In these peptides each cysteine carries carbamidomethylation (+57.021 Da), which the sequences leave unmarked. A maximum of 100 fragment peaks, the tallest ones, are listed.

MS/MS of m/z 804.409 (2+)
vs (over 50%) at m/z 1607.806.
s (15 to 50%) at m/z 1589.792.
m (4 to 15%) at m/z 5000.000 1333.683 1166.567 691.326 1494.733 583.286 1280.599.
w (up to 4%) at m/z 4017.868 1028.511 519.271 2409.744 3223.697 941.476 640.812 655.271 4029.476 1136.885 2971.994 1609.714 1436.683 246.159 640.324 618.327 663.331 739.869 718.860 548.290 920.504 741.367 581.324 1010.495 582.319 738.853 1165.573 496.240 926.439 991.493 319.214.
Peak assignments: 246.159 [y2]; 519.271 [y4]; 941.476 [y7]; 1028.511 [y8]; 1165.573 [y9]; 583.286 [y9^2+]; 1280.599 [y10]; 691.326 [y11^2+]; 1494.733 [y12]; 1010.495 [y8-18]; 1607.806 [precursor]
Proposed peptide: ILTDHSHWVWSAR, probability 99%
Mods: none; Molecular formula: C74H106N22O19; Matched intensity: 60%; Precursor neutral mass: 1606.803 Da; Order not shown by the fragments: H7-V9, W10-S11, A12-R13

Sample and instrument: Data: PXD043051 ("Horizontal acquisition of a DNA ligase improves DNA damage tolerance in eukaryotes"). The sample was prepared from Adineta vaga. Experimental condition: material: whole animal soluble protein extract. Enzymatic digestion was performed using trypsin. The spectra were recorded on timsTOF Pro.